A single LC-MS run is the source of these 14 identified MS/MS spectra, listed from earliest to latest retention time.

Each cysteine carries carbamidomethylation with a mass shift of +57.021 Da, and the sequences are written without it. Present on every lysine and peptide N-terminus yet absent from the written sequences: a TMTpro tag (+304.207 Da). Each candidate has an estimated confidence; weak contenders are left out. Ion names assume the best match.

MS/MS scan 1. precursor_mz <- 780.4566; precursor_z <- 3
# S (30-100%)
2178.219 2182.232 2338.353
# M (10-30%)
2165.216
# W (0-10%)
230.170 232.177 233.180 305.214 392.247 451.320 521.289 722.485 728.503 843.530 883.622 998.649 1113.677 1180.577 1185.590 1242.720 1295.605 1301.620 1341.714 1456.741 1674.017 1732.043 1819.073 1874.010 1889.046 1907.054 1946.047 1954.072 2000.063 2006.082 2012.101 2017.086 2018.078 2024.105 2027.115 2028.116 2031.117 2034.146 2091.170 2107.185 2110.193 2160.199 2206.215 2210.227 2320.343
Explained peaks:
- y1, 451.32
- y2, 883.62
- y3, 998.65
- y4, 1113.68
- y5, 1242.72
- y7, 1732.04
- y8, 1819.07
- b1, 392.25
- b2, 521.29
- b7, 1341.71
- b8, 1456.74
- b9, 1889.05
- cleaved tag, 305.21
Best hit: SESGKEDDKK
Estimated probability: 0.90
Molecular formula: C76[13C]28H175N17[15N]8O33
Precursor neutral mass: 2338.348 Da

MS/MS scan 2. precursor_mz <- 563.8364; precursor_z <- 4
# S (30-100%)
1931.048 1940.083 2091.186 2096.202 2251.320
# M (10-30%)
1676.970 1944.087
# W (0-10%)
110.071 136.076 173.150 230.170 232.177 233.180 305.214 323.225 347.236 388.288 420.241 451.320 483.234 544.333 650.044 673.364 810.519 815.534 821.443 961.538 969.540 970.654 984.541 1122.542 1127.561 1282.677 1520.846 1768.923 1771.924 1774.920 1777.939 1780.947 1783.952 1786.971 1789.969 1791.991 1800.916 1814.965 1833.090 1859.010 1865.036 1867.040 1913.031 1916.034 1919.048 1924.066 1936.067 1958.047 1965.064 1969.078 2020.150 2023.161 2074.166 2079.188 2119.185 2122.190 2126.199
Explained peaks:
- y1, 451.32
- y3, 970.65
- y8, 1833.09
- b1, 420.24
- b6, 1282.68
- cleaved tag, 305.21
Best hit: DGEKEDSKK
Estimated probability: 0.90
Molecular formula: C73[13C]28H170N16[15N]8O31
Precursor neutral mass: 2251.316 Da

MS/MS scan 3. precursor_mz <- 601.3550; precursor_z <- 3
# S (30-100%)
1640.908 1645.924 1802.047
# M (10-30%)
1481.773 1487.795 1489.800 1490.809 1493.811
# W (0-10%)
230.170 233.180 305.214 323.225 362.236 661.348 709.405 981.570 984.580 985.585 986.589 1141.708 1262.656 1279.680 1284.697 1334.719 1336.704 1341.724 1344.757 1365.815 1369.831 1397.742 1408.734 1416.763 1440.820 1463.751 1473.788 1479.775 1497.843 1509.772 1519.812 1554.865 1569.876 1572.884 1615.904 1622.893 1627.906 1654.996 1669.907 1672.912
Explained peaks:
- y3, 709.41
- y4, 1141.71
- y7, 1440.82
- b1, 362.24
- b4, 661.35
- b7, 1655.00
- precursor, 1802.05
- cleaved tag, 305.21
Best hit: GPSDKKEE
Estimated probability: 0.90
Molecular formula: C60[13C]21H135N13[15N]6O25
Precursor neutral mass: 1801.043 Da

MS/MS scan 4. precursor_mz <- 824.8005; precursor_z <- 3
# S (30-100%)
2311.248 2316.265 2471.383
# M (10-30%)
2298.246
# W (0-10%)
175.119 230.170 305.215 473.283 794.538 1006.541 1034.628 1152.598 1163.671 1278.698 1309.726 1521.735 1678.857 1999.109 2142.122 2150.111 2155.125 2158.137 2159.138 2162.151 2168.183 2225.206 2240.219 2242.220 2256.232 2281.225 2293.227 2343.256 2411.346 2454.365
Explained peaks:
- y1, 175.12
- y5, 473.28
- y7, 1034.63
- y8, 1163.67
- y9, 1278.70
- y13, 1678.86
- b2, 794.54
- b7, 1309.73
- b13-17, 2168.18
- cleaved tag, 305.22
Best hit: GKPSSEDEKEAGGLR
Estimated probability: 0.90
Molecular formula: C87[13C]21H181N23[15N]6O35
Precursor neutral mass: 2471.380 Da

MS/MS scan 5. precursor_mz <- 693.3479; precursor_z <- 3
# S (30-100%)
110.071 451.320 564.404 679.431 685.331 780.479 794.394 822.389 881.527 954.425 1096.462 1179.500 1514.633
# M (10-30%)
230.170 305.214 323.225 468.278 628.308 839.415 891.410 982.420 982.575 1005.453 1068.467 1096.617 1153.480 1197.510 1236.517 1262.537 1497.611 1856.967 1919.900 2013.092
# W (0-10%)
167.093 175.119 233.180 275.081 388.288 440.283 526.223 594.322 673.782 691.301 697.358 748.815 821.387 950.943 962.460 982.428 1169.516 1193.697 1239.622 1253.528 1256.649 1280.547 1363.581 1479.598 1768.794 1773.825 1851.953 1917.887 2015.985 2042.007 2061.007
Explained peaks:
- y1, 451.32
- y2, 564.40
- y3, 679.43
- y4, 780.48
- y5, 881.53
- y6, 982.58
- y7, 1096.62
- y8, 1256.65
- y9^2+, 697.36
- b1, 468.28
- b2, 628.31
- b3, 685.33
- b4, 822.39
- b5, 982.42
- b6, 1096.46
- b7, 1197.51
- b10, 1514.63
- y8-17, 1239.62
- b7-18, 1179.50
- b8-18, 1280.55
- b9-18^2+, 691.30
- b10-17, 1497.61
- b10-18^2+, 748.82
- a1, 440.28
- a4, 794.39
- a5, 954.43
- a6, 1068.47
- a7, 1169.52
- int CN, 275.08
- immonium H, 110.07
- cleaved tag, 305.21
Best hit: YCGHCNTTTDIK
Estimated probability: 0.99
Molecular formula: C75[13C]14H142N20[15N]4O28S2
Precursor neutral mass: 2077.022 Da

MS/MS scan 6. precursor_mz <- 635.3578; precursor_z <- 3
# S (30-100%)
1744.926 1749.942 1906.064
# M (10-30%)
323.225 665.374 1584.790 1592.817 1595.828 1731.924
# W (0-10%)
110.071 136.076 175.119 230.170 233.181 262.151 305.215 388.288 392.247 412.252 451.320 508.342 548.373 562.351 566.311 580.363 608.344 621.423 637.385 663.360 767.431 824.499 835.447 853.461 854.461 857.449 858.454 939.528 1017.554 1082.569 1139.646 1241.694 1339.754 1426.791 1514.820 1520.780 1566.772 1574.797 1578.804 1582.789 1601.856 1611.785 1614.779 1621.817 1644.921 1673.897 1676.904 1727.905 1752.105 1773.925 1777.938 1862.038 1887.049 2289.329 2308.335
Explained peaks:
- y1, 175.12
- y2, 262.15
- y4^2+, 412.25
- b1, 392.25
- b3, 566.31
- b4, 665.37
- b6, 853.46
- b6-18, 835.45
- a4, 637.39
- cleaved tag, 305.22
Best hit: SSSVTSIDKESR
Estimated probability: 0.90
Molecular formula: C67[13C]14H140N18[15N]4O29
Precursor neutral mass: 1903.052 Da

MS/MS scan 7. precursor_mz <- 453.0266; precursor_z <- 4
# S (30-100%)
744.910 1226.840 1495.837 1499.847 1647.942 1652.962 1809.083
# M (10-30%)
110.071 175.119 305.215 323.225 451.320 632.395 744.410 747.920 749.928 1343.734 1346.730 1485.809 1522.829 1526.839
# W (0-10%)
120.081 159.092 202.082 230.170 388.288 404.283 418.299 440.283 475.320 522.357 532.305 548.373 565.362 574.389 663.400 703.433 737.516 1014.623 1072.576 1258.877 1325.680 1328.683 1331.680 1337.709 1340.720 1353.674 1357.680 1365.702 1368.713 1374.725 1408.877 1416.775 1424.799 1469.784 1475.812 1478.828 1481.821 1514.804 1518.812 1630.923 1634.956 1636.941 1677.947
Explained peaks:
- y1, 451.32
- y2, 522.36
- y6, 1072.58
- b1, 737.52
- b3, 1014.62
- precursor, 1809.08
- immonium W, 159.09
- cleaved tag, 305.22
Best hit: KYNWSAK
Estimated probability: 0.90
Molecular formula: C66[13C]21H136N14[15N]6O20
Precursor neutral mass: 1808.077 Da

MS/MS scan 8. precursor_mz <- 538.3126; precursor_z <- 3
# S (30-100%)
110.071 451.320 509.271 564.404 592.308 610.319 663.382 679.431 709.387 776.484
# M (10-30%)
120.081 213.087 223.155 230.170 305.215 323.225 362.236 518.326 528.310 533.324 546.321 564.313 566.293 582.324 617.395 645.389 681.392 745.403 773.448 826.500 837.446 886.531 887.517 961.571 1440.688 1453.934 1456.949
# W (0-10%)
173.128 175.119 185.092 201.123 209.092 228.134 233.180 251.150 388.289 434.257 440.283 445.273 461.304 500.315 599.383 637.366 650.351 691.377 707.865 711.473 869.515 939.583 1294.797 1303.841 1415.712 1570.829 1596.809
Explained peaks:
- y1, 451.32
- y2, 564.40
- y3, 679.43
- y4, 776.48
- b1, 362.24
- b2, 509.27
- b3, 610.32
- b4, 709.39
- b5, 837.45
- y5-18, 886.53
- y5-17, 887.52
- b2-64, 445.27
- b3-64, 546.32
- b3-18, 592.31
- b4-64, 645.39
- b4-18, 691.38
- b5-64, 773.45
- a3, 582.32
- a4, 681.39
- int TV-28, 173.13
- int PD-28, 185.09
- int TV, 201.12
- int PD, 213.09
- int VQ, 228.13
- cleaved tag, 305.22
Best hit: GM(+15.99)TVQPDLK
Estimated probability: 0.99
Molecular formula: C58[13C]14H123N13[15N]4O21S
Precursor neutral mass: 1611.916 Da

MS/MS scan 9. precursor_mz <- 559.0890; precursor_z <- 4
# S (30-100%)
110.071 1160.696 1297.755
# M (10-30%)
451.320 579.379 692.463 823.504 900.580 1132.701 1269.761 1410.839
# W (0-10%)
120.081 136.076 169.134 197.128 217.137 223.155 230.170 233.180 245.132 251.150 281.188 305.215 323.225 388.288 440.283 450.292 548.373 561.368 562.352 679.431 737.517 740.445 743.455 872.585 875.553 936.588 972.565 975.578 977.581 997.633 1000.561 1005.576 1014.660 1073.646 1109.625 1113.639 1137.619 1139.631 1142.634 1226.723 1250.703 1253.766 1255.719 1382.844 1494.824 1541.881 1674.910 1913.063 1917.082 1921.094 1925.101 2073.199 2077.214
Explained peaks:
- y1, 451.32
- y2, 579.38
- y3, 692.46
- y4, 823.50
- y5, 936.59
- y6, 1073.65
- b1, 737.52
- b2, 900.58
- b3, 997.63
- b4, 1160.70
- b5, 1297.76
- b6, 1410.84
- b7, 1541.88
- y2-18, 561.37
- y2-17, 562.35
- a2, 872.59
- a4, 1132.70
- a5, 1269.76
- a6, 1382.84
- int LM-28, 217.14
- int HL-28, 223.16
- int LM, 245.13
- int HL, 251.15
- immonium H, 110.07
- immonium Y, 136.08
- cleaved tag, 305.22
Best hit: KYPYHLMLQK
Estimated probability: 0.99
Molecular formula: C87[13C]21H172N18[15N]6O23S
Precursor neutral mass: 2232.327 Da

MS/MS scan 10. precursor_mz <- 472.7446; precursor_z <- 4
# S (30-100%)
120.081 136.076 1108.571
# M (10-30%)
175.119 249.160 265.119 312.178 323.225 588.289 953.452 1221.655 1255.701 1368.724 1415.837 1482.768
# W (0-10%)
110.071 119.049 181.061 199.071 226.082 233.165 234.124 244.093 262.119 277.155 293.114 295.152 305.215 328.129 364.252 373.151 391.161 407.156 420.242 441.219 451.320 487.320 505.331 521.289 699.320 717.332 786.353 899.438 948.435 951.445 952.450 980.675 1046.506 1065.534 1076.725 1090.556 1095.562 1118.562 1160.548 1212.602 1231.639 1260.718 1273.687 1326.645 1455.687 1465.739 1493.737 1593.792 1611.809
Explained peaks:
- y1, 175.12
- y2, 312.18
- y3, 441.22
- y4, 588.29
- y5, 717.33
- y2-17, 295.15
- y5-18, 699.32
- y6-18, 786.35
- y7-18, 899.44
- y8-18, 1046.51
- y9-18, 1160.55
- int ENF-18, 373.15
- int ENF, 391.16
- int YEN, 407.16
- immonium H, 110.07
- immonium F, 120.08
- immonium Y, 136.08
- cleaved tag, 305.22
Best hit: LYENFISEFEHR
Estimated probability: 0.90
Molecular formula: C81[13C]7H127N19[15N]2O25
Precursor neutral mass: 1886.949 Da

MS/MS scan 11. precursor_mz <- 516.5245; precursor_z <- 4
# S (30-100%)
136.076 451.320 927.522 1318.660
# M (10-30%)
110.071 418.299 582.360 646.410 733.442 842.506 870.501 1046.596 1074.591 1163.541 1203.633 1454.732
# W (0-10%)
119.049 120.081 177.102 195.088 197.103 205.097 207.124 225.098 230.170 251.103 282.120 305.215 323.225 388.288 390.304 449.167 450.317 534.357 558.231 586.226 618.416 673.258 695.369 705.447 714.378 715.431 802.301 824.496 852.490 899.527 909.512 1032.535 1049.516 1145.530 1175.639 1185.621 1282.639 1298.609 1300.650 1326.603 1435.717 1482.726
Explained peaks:
- y1, 451.32
- y2, 582.36
- b1, 418.30
- b3, 646.41
- b4, 733.44
- b5, 870.50
- b6, 927.52
- b7, 1074.59
- b8, 1203.63
- b9, 1318.66
- b4-18, 715.43
- b5-18, 852.49
- b6-18, 909.51
- b8-18, 1185.62
- b9-18, 1300.65
- a1, 390.30
- a3, 618.42
- a4, 705.45
- a5, 842.51
- a6, 899.53
- a7, 1046.60
- a8, 1175.64
- int GF-28, 177.10
- int HG, 195.09
- int SH-28, 197.10
- int GF, 205.10
- int SH, 225.10
- int SHG, 282.12
- int GFED, 449.17
- immonium H, 110.07
- immonium F, 120.08
- immonium Y, 136.08
- cleaved tag, 305.22
Best hit: LVESHGFEDYMK
Estimated probability: 0.99
Molecular formula: C81[13C]14H145N17[15N]4O27S
Precursor neutral mass: 2062.069 Da

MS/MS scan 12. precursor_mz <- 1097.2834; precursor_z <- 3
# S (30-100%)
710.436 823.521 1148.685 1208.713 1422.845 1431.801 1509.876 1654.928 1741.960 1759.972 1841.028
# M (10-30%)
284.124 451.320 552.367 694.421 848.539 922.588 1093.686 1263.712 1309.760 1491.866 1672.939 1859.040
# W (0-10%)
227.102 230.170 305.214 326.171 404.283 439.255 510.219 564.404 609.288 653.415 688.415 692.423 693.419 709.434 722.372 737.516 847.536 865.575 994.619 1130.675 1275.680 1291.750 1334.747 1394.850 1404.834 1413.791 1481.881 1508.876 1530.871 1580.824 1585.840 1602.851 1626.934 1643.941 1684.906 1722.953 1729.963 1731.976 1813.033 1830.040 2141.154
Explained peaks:
- y1, 451.32
- y2, 552.37
- y3, 653.42
- y4, 710.44
- y5, 823.52
- y6, 922.59
- y8, 1148.69
- y9, 1263.71
- y10, 1334.75
- y11, 1431.80
- y12, 1530.87
- b1, 737.52
- b2, 865.58
- b3, 994.62
- b4, 1093.69
- b5, 1208.71
- b6, 1309.76
- b7, 1422.85
- b8, 1509.88
- b9, 1672.94
- b10, 1759.97
- b11, 1859.04
- y4-18, 692.42
- y8-18, 1130.68
- y11-18, 1413.79
- b6-18, 1291.75
- b7-18, 1404.83
- b8-18, 1491.87
- b9-18, 1654.93
- b10-18, 1741.96
- b11-18, 1841.03
- a7, 1394.85
- a8, 1481.88
- a10, 1731.98
- int PE, 227.10
- int PAD, 284.12
- int PEV, 326.17
- int PEVL, 439.26
- int PADPE, 510.22
- int PADPEV, 609.29
- cleaved tag, 305.21
Best hit: KQEVDTLSYSVPADPEVLGTTK
Estimated probability: 0.99
Molecular formula: C128[13C]21H244N28[15N]6O47
Precursor neutral mass: 3288.828 Da

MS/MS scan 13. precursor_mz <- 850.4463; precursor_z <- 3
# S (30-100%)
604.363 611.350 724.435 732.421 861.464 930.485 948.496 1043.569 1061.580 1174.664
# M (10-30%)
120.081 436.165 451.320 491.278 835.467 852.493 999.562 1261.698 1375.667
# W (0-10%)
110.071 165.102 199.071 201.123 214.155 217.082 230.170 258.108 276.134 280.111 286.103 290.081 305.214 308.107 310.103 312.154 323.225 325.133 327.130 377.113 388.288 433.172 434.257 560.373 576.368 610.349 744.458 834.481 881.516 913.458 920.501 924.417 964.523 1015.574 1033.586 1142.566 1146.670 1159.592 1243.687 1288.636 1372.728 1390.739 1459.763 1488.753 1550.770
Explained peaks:
- y1, 451.32
- y2, 611.35
- y3, 724.44
- y4, 852.49
- y5, 999.56
- y6, 1159.59
- y7, 1288.64
- y8, 1375.67
- y9, 1488.75
- b1, 434.26
- b2, 491.28
- b3, 604.36
- b4, 732.42
- b5, 861.46
- b6, 948.50
- b7, 1061.58
- b8, 1174.66
- b9, 1261.70
- b10, 1390.74
- b11, 1550.77
- y4-18, 834.48
- y4-17, 835.47
- y6-17, 1142.57
- b6-18, 930.49
- b7-18, 1043.57
- b9-18, 1243.69
- b10-18, 1372.73
- a3, 576.37
- a6, 920.50
- a7, 1033.59
- a8, 1146.67
- int ES-18, 199.07
- int SL, 201.12
- int ES, 217.08
- int QE, 258.11
- int FQ, 276.13
- int CF-28, 280.11
- int EC, 290.08
- int CF, 308.11
- int SEC, 377.11
- int CFQ, 436.17
- immonium F, 120.08
- cleaved tag, 305.21
Best hit: EGIQESLISECFQICK
Estimated probability: 0.99
Molecular formula: C98[13C]14H183N23[15N]4O35S2
Precursor neutral mass: 2548.317 Da

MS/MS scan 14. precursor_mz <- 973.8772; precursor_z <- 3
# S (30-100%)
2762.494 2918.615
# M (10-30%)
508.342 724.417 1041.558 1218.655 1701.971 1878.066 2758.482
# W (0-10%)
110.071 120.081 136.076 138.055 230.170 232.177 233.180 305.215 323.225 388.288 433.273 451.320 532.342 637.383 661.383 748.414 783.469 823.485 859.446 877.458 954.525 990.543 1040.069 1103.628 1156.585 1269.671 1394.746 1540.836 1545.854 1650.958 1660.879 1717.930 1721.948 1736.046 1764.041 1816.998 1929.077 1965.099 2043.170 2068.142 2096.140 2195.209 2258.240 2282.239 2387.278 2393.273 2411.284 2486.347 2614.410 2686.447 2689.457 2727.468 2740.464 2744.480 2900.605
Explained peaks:
- y1, 451.32
- y2, 508.34
- y3, 637.38
- y4, 724.42
- y5, 823.49
- y6, 954.53
- y7, 1041.56
- y8, 1156.59
- y9, 1269.67
- y10, 1701.97
- y11, 1817.00
- y13, 2043.17
- b1, 433.27
- b2, 532.34
- b3, 661.38
- b4, 748.41
- b5, 877.46
- b6, 990.54
- b7, 1103.63
- b8, 1218.66
- b9, 1650.96
- b10, 1764.04
- b5-18, 859.45
- b13-18^2+, 1040.07
- a10, 1736.05
- cleaved tag, 305.22
Best hit: QVESELIDKLDSMVSEGK
Estimated probability: 0.99
Molecular formula: C108[13C]21H218N24[15N]6O42S
Precursor neutral mass: 2918.610 Da

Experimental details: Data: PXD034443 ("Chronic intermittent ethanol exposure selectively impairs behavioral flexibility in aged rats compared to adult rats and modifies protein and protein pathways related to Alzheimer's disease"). Organism of origin: Rattus norvegicus. Recorded for this sample: material: hippocampus; time: young adult (8 weeks old at start); tmt mix: ethanol gavage and water gavage rats; fraction: 1. The peptides result from digestion with trypsin. For these measurements the instrument was Q Exactive HF.